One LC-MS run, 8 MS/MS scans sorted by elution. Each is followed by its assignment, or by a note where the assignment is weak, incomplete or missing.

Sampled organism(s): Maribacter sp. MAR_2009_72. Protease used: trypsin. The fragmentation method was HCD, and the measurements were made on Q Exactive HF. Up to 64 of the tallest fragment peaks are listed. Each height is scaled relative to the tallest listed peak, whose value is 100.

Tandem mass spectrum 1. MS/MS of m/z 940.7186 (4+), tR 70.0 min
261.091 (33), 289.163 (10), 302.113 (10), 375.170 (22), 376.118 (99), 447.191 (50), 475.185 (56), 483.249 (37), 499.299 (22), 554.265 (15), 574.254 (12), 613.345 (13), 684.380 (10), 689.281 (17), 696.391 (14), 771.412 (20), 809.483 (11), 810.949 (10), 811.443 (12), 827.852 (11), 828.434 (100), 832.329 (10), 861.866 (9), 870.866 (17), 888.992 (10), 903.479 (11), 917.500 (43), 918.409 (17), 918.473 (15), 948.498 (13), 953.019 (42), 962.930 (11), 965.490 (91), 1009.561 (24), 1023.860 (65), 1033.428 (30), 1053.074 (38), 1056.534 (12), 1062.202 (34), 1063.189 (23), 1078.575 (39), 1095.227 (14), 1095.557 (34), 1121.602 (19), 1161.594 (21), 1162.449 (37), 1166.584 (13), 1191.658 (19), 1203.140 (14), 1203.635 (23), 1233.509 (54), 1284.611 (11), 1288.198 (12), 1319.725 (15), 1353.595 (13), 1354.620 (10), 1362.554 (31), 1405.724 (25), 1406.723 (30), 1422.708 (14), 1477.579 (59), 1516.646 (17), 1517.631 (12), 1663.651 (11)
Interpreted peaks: 289.16 [y3] | 499.30 [y5] | 613.35 [y6] | 684.38 [y7] | 771.41 [y8] | 828.43 [y9] | 965.49 [y10] | 483.25 [y10^2+] | 1078.58 [y11] | 1191.66 [y12] | 1319.73 [y13] | 810.95 [y16^2+] | 888.99 [y18^2+] | 917.50 [y19^2+] | 953.02 [y20^2+] | 1009.56 [y21^2+] | 1053.07 [y22^2+] | 1121.60 [y23^2+] | 1203.14 [y24^2+] | 1288.20 [y26^2+] | 948.50 [y28^3+] | 1023.86 [y30^3+] | 1062.20 [y31^3+] | 1095.23 [y32^3+] | 1166.58 [y34^3+] | 261.09 [b2] | 376.12 [b3] | 475.19 [b4] | 574.25 [b5] | 689.28 [b6] | 1353.60 [b12] | 1516.65 [b13] | 870.87 [b15^2+] | 962.93 [b17^2+] | 861.87 [b15-18^2+] | 918.41 [b16-18^2+] | 447.19 [a4] | 811.44 [y16^2+ isotope] | 1095.56 [y32^3+ isotope] | 1203.64 [y24^2+ isotope]
First choice: MEDVVDPEHMGIYHSLAGGVTSLQLLHGSANPIGGR with an M+2 precursor
Probability correct: 70%
Alternatives: MEDVVDPEHMGIYHSLAGGVTSIQLLHGSANPIGGR with an M+2 precursor [30%]

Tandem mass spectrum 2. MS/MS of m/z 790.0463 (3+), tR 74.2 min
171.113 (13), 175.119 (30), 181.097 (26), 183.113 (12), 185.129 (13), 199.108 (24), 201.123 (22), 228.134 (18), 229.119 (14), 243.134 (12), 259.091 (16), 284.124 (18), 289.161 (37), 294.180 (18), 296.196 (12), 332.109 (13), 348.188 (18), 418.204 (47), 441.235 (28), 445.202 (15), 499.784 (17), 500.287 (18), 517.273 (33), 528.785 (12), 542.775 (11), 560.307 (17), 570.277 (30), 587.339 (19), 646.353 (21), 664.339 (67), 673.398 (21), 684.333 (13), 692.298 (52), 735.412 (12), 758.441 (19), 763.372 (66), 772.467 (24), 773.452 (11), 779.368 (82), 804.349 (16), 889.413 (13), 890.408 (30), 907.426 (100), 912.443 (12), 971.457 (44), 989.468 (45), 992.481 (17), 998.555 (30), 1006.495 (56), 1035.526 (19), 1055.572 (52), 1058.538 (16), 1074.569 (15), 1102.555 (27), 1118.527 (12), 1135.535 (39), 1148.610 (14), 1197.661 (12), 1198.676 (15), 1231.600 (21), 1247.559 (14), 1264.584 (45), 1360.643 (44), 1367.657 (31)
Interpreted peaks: 175.12 [y1] | 289.16 [y2] | 418.20 [y3] | 517.27 [y4] | 664.34 [y5] | 779.37 [y6] | 907.43 [y7] | 1006.50 [y8] | 1135.54 [y9] | 1264.58 [y10] | 692.30 [b6] | 989.47 [b9] | 1102.56 [b10] | 1231.60 [b11] | 1360.64 [b12] | 889.41 [y7-18] | 890.41 [y7-17] | 1247.56 [y10-17] | 971.46 [b9-18] | 542.78 [b10-18^2+] | 171.11 [internal PT-28] | 181.10 [internal PT-18] | 199.11 [internal PT] | 201.12 [internal EV-28] | 228.13 [internal VQ] | 229.12 [internal EV] | 243.13 [internal IE] | 259.09 [internal EE] | 441.24 [internal PTIE] | 570.28 [internal PTIEE]
First choice: ARDEGYVPTIEEVQDFVENR with an M+2 precursor
Probability correct: 99%
Alternatives: none
Explained intensity: 62%; Order not fixed by the main ion series: A1-Y6, V7-T9

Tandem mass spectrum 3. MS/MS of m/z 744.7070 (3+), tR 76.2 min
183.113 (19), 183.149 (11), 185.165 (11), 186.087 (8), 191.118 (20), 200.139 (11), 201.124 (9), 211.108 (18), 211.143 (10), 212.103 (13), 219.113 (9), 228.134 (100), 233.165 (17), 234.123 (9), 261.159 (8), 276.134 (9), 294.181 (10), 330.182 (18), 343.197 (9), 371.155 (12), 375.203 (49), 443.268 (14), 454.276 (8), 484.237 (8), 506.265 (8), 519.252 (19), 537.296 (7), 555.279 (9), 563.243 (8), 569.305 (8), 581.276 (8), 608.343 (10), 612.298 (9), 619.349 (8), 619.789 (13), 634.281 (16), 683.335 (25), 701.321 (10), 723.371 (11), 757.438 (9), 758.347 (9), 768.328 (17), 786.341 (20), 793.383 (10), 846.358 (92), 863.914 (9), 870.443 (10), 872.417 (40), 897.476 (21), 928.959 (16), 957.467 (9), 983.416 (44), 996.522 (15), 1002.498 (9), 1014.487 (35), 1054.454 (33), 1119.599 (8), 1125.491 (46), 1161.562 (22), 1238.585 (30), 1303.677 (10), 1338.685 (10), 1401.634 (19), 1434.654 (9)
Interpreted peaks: 519.25 [y4] | 634.28 [y5] | 846.36 [y7] | 983.42 [y8] | 1054.45 [y9] | 1125.49 [y10] | 1238.59 [y11] | 619.79 [y11^2+] | 1401.63 [y12] | 701.32 [y12^2+] | 793.38 [y14^2+] | 872.42 [y16^2+] | 928.96 [y17^2+] | 1002.50 [y18^2+] | 228.13 [b2] | 375.20 [b3] | 211.11 [b2-17] | 200.14 [a2] | 233.17 [internal FL-28] | 261.16 [internal FL] | 343.20 [internal LGTA]
First choice: LNFLGTALYIAAHPDDENTR with an M+1 precursor
Probability correct: 99%
Alternatives: none
Explained intensity: 54%; Order not fixed by the main ion series: L1-N2, G5-T6, A7-L8, P14-D15, E17-R20

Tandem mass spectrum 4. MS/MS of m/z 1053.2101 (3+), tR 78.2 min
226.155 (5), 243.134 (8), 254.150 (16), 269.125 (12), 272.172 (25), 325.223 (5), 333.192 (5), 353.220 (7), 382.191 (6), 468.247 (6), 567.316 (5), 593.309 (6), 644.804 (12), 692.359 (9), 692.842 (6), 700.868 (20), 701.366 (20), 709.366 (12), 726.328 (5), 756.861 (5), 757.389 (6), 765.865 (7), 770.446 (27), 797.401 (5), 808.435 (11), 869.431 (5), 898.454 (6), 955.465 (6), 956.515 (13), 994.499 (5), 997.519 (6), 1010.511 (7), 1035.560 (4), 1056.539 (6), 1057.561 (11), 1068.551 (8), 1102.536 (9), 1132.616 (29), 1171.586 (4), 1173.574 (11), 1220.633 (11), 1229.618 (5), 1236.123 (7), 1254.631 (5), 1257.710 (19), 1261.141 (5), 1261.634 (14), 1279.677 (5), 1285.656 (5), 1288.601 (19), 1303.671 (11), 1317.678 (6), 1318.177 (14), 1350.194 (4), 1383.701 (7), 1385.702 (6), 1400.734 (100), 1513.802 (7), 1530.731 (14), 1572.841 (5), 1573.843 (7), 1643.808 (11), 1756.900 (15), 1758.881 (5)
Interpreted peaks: 333.19 [y2] | 709.37 [y6] | 808.44 [y7] | 1035.56 [y9] | 1132.62 [y10] | 1303.67 [y12] | 1400.73 [y13] | 700.87 [y13^2+] | 1513.80 [y14] | 382.19 [b3] | 797.40 [b7] | 898.45 [b8] | 955.47 [b9] | 1102.54 [b10] | 1173.57 [b11] | 1288.60 [b12] | 644.80 [b12^2+] | 1530.73 [b14] | 765.87 [b14^2+] | 1643.81 [b15] | 1756.90 [b16] | 1383.70 [y13-17] | 692.36 [y13-17^2+] | 756.86 [b14-18^2+] | 243.13 [internal LE] | 269.13 [internal PGN] | 593.31 [internal PGNPNI] | 701.37 [y13^2+ isotope]
First choice: MLHISNTTGFADLELLPGNPNIVYAAAWK with an M+1 precursor
Probability correct: 99%
Alternatives: none
Explained intensity: 56%; Order not fixed by the main ion series: M1-H3, I4-T7, L13-E14, G18-N19, N21-I22, Y24-A27, W28-K29

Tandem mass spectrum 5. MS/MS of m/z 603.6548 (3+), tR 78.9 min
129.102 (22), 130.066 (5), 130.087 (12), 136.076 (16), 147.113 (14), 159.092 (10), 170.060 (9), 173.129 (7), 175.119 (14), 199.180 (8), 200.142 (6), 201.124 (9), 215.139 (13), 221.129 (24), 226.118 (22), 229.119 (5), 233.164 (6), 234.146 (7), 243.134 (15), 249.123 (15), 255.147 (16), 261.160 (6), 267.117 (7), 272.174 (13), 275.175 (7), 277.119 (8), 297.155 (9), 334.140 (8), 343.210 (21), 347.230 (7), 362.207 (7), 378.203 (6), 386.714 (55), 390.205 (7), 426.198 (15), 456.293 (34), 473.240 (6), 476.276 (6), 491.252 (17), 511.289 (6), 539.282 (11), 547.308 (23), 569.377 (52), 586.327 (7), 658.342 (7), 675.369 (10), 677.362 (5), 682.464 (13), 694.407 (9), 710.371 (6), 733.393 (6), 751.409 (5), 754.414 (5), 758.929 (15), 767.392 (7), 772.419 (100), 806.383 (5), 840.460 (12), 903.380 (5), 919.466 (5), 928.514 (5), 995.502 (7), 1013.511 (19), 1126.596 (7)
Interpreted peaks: 147.11 [y1] | 234.15 [y2] | 347.23 [y3] | 476.28 [y4] | 547.31 [y5] | 675.37 [y6] | 772.42 [y7] | 386.71 [y7^2+] | 928.51 [y9] | 249.12 [b2] | 362.21 [b3] | 491.25 [b4] | 751.41 [b6] | 129.10 [y1-18] | 130.09 [y1-17] | 658.34 [y6-17] | 754.41 [y7-18] | 378.20 [y7-17^2+] | 473.24 [b4-18] | 586.33 [b5-18] | 733.39 [b6-18] | 919.47 [b8-18] | 221.13 [a2] | 173.13 [internal LS-28] | 201.12 [internal LS] | 215.14 [internal LE-28] | 226.12 [internal PQ] | 233.16 [internal FL-28] | 243.13 [internal LE] | 261.16 [internal FL] | 277.12 [internal FE] | 297.16 [internal PQA] | 334.14 [internal FEG] | 390.21 [internal FLE] | 426.20 [internal PQAE] | 539.28 [internal PQAEL]
First choice: TFLEIFEGVPQAELSK with an M+1 precursor
Probability correct: 99%
Alternatives: none
Explained intensity: 60%; Order not fixed by the main ion series: T1-F2, I5-F6, G8-V9

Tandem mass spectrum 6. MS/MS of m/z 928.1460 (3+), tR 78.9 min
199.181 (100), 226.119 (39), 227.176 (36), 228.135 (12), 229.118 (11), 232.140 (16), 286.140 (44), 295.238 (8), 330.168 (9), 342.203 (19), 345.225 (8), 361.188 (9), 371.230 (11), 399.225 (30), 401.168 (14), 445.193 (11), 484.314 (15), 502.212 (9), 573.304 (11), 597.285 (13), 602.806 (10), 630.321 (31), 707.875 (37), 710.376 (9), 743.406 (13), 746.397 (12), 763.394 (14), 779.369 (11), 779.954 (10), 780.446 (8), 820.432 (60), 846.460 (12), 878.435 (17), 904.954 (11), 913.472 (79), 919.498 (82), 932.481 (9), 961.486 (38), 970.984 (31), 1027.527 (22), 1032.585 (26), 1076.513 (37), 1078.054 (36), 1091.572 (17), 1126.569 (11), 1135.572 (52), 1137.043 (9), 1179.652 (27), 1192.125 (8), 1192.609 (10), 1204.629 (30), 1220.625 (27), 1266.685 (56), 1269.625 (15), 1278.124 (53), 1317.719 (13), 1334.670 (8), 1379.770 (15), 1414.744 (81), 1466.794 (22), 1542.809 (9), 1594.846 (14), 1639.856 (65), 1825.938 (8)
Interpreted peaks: 232.14 [y2] | 345.23 [y3] | 746.40 [y6] | 961.49 [y8] | 1076.51 [y9] | 602.81 [y10^2+] | 1414.74 [y12] | 707.88 [y12^2+] | 1542.81 [y13] | 1639.86 [y14] | 820.43 [y14^2+] | 1825.94 [y15] | 913.47 [y15^2+] | 970.98 [y16^2+] | 1027.53 [y17^2+] | 1078.05 [y18^2+] | 1135.57 [y19^2+] | 1220.63 [y21^2+] | 1278.12 [y22^2+] | 1334.67 [y23^2+] | 227.18 [b2] | 342.20 [b3] | 399.23 [b4] | 763.39 [y13-17^2+] | 904.95 [y15-17^2+] | 1126.57 [y19-18^2+] | 1269.63 [y22-17^2+] | 710.38 [b7-18] | 199.18 [a2] | 371.23 [a4] | 226.12 [internal PQ] | 229.12 [internal LD] | 286.14 [internal LDG] | 330.17 [internal LDT] | 401.17 [internal DGLD] | 445.19 [internal DTID]
First choice: LLDGLDTIDWPQPLKDSQTNWIGR with an M+1 precursor
Probability correct: 99%
Alternatives: none
Explained intensity: 68%; Order not fixed by the main ion series: P13-L14, S17-Q18, T19-W21, G23-R24

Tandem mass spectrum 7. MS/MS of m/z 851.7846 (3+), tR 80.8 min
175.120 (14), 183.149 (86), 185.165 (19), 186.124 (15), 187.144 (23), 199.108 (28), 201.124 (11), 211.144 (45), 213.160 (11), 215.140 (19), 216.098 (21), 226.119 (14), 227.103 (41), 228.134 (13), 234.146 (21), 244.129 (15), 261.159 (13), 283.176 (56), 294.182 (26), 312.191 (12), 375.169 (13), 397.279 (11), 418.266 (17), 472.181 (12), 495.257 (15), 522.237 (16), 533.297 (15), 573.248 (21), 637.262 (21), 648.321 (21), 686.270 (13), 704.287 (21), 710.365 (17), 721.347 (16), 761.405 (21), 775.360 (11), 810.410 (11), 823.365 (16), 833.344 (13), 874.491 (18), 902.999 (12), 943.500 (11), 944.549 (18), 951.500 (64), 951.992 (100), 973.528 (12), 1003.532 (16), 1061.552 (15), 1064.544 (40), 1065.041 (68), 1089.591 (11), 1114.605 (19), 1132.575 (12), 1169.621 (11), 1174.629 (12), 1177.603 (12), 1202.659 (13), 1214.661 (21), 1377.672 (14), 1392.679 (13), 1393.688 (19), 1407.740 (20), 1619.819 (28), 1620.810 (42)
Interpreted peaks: 234.15 [y2] | 418.27 [y4] | 533.30 [y5] | 648.32 [y6] | 761.41 [y7] | 874.49 [y8] | 1003.53 [y9] | 1407.74 [y12] | 1619.82 [y14] | 810.41 [y14^2+] | 951.50 [y17^2+] | 1064.54 [y19^2+] | 1169.62 [y21^2+] | 215.14 [b2] | 312.19 [b3] | 201.12 [y4-17^2+] | 294.18 [b3-18] | 187.14 [a2] | 283.18 [internal PGK] | 495.26 [internal PGKPD] | 1065.04 [y19^2+ isotope] | 1620.81 [y14 isotope]
First choice: LTPLPEPGKPDYIQELIDDALSK with an M+1 precursor
Probability correct: 70%
Alternatives: LTPLPEPGKPDYIQ[Deamidated]ELIDDALSK [20%]

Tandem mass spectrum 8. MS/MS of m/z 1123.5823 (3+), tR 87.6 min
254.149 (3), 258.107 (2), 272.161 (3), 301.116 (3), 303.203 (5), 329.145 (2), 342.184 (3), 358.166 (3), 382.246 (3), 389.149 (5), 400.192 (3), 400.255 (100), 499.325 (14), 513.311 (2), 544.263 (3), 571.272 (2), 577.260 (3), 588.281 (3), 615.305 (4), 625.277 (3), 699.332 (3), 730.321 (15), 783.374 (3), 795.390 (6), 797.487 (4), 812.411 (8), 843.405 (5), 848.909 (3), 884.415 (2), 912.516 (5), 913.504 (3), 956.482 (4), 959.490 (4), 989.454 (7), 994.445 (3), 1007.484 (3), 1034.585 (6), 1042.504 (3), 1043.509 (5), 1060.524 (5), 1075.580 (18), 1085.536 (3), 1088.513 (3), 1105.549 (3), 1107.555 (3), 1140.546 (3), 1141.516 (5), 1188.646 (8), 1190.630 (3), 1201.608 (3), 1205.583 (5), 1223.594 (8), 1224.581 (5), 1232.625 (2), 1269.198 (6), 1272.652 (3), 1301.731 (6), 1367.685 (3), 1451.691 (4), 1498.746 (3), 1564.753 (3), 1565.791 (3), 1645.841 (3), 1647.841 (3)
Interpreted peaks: 303.20 [y3] | 400.26 [y4] | 499.33 [y5] | 797.49 [y8] | 912.52 [y9] | 1075.58 [y10] | 358.17 [b3] | 571.27 [b5] | 699.33 [b7] | 812.41 [b8] | 959.49 [b9] | 1060.52 [b10] | 1223.59 [b11] | 1451.69 [b13] | 382.25 [y4-18] | 625.28 [b6-17] | 795.39 [b8-17] | 1043.51 [b10-17] | 1205.58 [b11-18] | 254.15 [internal PVG] | 258.11 [internal AAD] | 301.12 [internal DAN] | 329.15 [internal DVN] | 342.18 [internal PML] | 389.15 [internal MAAD] | 544.26 [internal PMLMA]
First choice: LEDVNAGLFTYPMLMAADILLYDANIVPVGK with an M+2 precursor
Probability correct: 99%
Alternatives: none
Explained intensity: 61%; Order not fixed by the main ion series: L1-D3, V4-N5, A6-G7, P12-M13, L14-L21, A24-I26, V29-K31